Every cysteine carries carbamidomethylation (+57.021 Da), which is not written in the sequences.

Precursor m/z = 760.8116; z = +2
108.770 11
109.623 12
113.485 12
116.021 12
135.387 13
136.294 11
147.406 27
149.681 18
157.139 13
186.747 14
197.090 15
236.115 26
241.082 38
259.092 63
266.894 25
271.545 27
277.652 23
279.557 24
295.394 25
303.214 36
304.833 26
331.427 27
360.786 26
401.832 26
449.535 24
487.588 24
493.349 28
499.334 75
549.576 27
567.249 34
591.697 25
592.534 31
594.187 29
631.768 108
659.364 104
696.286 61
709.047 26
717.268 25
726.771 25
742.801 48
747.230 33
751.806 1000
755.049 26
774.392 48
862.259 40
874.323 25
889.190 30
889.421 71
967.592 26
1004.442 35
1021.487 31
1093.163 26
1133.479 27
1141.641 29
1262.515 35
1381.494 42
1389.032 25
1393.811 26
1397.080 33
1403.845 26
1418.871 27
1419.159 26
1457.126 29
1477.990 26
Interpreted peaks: {"303.214": "y(2) +RK", "499.334": "y(4) +PV", "659.364": "y(5) +C", "774.392": "y(6) +D", "889.421": "y(7) +D", "1004.442": "y(8) +D", "1133.479": "y(9) +E", "567.249": "y(9)^2", "1262.515": "y(10) +E", "631.768": "y(10)^2", "696.286": "y(11)^2 +E", "259.092": "b(2) +EE", "747.230": "b(6)", "862.259": "b(7) +D", "241.082": "b(2)-H2O", "751.806": "parent-H2O^2"}
What it could be:
1. EEEEDDDCPVRK (near certain, 99%)
Modifications: only the fixed ones; Monoisotopic mass: 1519.6097 Da; Mass error: -0.7 ppm; Explained intensity: 61%; Measured neutral mass: 1519.609 Da

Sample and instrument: Sample conditions: run type: standard. The method of fragmentation was HCD. These are synthetic peptides, not a digest.